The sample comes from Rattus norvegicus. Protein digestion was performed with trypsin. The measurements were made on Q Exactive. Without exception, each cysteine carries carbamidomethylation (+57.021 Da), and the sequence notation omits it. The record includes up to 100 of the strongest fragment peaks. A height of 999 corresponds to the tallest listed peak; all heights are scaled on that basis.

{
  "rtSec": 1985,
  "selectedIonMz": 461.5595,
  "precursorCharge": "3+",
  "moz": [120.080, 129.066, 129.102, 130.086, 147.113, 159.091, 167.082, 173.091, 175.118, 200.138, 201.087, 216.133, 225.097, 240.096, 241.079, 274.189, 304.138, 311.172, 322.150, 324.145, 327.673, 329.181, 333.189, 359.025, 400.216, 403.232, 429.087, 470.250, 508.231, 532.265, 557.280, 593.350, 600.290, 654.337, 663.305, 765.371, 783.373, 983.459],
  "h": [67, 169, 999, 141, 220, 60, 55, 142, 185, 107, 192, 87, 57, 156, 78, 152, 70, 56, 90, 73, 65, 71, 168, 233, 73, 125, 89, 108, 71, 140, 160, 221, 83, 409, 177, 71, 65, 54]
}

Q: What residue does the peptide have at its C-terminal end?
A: It is lysine (K).

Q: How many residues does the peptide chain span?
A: A total of 12 residues.

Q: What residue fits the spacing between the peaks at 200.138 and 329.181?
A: The peaks are 129.043 apart, matching glutamate (E) with residue mass 129.043.

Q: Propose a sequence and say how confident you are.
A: AKEAAEEPSHWK
Confidence: near certain

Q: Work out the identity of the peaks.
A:
  147.113 y1
  333.189 y2
  470.250 y3
  557.280 y4
  654.337 y5
  327.673 y5(2+)
  783.373 y6
  983.459 y8
  200.138 b2
  329.181 b3
  400.216 b4
  600.290 b6
  129.102 y1-18
  130.086 y1-17
  765.371 y6-18
  311.172 b3-18
  304.138 int(PSH-18)
  322.150 int(PSH)
  508.231 int(PSHW)
  159.091 imm(W)

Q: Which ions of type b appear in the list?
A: b2, b3, b4 and b6.

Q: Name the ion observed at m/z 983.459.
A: That's y8 at m/z 983.459, in other words the last 8 residues (AEEPSHWK), charge 1+.